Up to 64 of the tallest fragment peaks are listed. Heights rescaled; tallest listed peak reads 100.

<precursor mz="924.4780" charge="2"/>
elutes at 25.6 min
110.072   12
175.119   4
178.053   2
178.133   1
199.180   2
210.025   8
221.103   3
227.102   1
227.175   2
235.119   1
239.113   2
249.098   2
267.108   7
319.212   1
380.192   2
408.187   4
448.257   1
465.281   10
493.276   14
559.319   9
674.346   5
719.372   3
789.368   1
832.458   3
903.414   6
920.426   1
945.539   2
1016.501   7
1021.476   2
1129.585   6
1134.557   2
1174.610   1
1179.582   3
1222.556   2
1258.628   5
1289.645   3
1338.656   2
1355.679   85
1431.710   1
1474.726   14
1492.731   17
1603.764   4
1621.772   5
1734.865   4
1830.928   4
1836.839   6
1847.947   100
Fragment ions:
175.119 → y1 +R
559.319 → y5
674.346 → y6 +D
789.368 → y7 +D
903.414 → y8 +N
1016.501 → y9 +L
1129.585 → y10 +L
1258.628 → y11 +E
1355.679 → y12 +P
1492.731 → y13 +H
1621.772 → y14 +E
1734.865 → y15 +L
227.175 → b2 +IL
493.276 → b4 +EH
719.372 → b6 +PE
832.458 → b7 +L
945.539 → b8 +L
1174.610 → b10 +ND
1289.645 → b11 +D
1431.710 → b13 +AA
1338.656 → y12-NH3
1474.726 → y13-H2O
1603.764 → y14-H2O
199.180 → a2
465.281 → a4
1847.947 → p
227.102 → internal-PE
235.119 → internal-HP
239.113 → internal-EH-CO
249.098 → internal-EH-H2O
267.108 → internal-EH
380.192 → internal-LEH
110.072 → imm H
Possible peptides:
  ILEHPELLNDDAAIER (secure, 99%)
Modifications: none | Intensity explained: 89% | Protein match: HAM1-like N-terminal domain-containing protein (ACA1_113500, L8H497) | Residues: 380-395 | Species: Acanthamoeba castellanii | Order not fixed by the main ion series: I14-E15

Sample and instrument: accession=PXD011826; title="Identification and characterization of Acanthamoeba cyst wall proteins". The sample was taken from Acanthamoeba castellanii str. Neff. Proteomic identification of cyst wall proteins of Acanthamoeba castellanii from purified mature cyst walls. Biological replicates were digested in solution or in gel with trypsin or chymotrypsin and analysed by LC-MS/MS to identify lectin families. Experimental condition: strain: Neff; material: purified mature cyst walls. Protease used: trypsin.